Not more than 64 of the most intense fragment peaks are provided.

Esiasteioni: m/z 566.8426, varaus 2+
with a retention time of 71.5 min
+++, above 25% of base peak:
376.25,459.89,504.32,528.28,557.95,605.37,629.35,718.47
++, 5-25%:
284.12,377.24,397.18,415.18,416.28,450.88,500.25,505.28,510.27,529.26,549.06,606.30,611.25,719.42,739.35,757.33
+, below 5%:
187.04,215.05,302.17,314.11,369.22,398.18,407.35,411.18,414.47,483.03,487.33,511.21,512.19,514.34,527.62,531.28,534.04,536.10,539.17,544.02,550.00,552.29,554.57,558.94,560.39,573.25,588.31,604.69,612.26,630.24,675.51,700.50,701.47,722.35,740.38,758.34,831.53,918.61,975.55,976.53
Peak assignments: a2+ at 187.04, b2+ at 215.05, b3-H2O+ at 284.12, b3+ at 302.17, y1+ at 376.25, y1+ iso1 at 377.24, b4-H2O+ at 397.18, b4-H2O+ iso1 at 398.18, b4+ at 415.18, y6++ at 459.89, y2-NH3+ at 487.33, y2+ at 504.32, y2+ iso1 at 505.28, b5-H2O+ at 510.27, b5+ at 528.28, b5+ iso1 at 529.26, precursor-H2O++ at 557.95, y3-NH3+ at 588.31, y3+ at 605.37, y3+ iso1 at 606.30, b6-H2O+ at 611.25, b6-H2O+ iso1 at 612.26, b6+ at 629.35, b6+ iso1 at 630.24, y4-H2O+ at 700.50, y4-NH3+ at 701.47, y4+ at 718.47, y4+ iso1 at 719.42, b7-H2O+ at 739.35, b7+ at 757.33, b7+ iso1 at 758.34, y5+ at 831.53, y6+ at 918.61
Best candidate: DVSLLTQK[TMT6plex] [high]
Formula: C47[13C]4H90N11[15N]O16
Calculated mass: 1131.6702 Da
Error: +0.4 ppm
Explained intensity: 85%
Bonds covered: 6 of 7
From protein: Carboxymethylenebutenolidase homolog (CMBL, Q96DG6)
Position in protein: 186-193
Precursor neutral mass: 1131.671 Da

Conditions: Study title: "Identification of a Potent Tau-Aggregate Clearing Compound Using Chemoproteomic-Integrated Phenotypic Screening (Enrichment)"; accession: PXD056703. Derived from Homo sapiens. Sample details: strain: SH-SY5Y; material: cell lysate; extract: streptavidin enrichment of probe-labelled proteins. Proteins were cut into peptides with trypsin. Data were collected with CID fragmentation on Orbitrap Fusion Lumos. Fragment m/z values are accurate only to about 0.5.